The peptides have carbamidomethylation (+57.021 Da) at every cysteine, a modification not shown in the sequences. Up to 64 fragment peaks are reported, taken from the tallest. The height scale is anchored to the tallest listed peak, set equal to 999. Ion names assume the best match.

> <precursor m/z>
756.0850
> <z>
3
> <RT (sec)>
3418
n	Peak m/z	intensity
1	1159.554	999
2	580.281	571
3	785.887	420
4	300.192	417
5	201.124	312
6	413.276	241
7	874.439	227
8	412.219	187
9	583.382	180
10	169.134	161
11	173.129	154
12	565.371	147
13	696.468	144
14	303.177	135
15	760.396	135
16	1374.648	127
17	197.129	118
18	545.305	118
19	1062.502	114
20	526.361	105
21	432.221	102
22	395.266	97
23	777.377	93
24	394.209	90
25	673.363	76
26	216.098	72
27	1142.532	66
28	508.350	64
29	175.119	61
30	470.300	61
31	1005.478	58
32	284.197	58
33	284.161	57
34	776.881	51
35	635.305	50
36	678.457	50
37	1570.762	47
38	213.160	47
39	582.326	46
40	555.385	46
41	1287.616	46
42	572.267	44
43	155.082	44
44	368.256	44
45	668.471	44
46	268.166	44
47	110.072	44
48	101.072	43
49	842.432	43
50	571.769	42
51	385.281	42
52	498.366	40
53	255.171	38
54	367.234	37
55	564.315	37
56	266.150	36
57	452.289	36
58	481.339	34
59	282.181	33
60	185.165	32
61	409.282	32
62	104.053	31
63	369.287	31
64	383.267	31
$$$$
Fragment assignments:
175.119,y1+
303.177,y2+
432.221,y3+
545.305,y4+
673.363,y5+
760.396,y6+
874.439,y7+
1005.478,y8+
1062.502,y9+
1159.554,y10+
580.281,y10++
1287.616,y11+
1374.648,y12+
1570.762,y14+
785.887,y14++
842.432,y15++
201.124,b2+
300.192,b3+
413.276,b4+
526.361,b5+
583.382,b6+
696.468,b7+
1142.532,y10-NH3+
571.769,y10-NH3++
635.305,y11-H2O++
776.881,y14-H2O++
777.377,y14-NH3++
282.181,b3-H2O+
395.266,b4-H2O+
508.350,b5-H2O+
565.371,b6-H2O+
678.457,b7-H2O+
173.129,a2+
385.281,a4+
498.366,a5+
555.385,a6+
668.471,a7+
155.082,internal PG
169.134,internal PV-CO
185.165,internal LV-CO
197.129,internal PV
213.160,internal LV
216.098,internal SQ
266.150,internal PVS-H2O
268.166,internal GLP
284.161,internal PVS
284.197,internal LLG
367.234,internal GLPV
383.267,internal VLLG
412.219,internal PVSQ
101.072,Imm-Q
104.053,Imm-M
572.267,y10-NH3++ 13C
Potential peptides:
  SLVLLGLPVSQPGMNSQLEQR (prob. 99%)
Mods: none
Molecular formula: C98H168N28O31S
Precursor mass error: +8.0 ppm
Explained intensity: 93%
Bond coverage: 18 of 20
Measured neutral mass: 2265.233 Da

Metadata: Species: Homo sapiens. The digest was prepared with trypsin. Precursor fragmentation: HCD.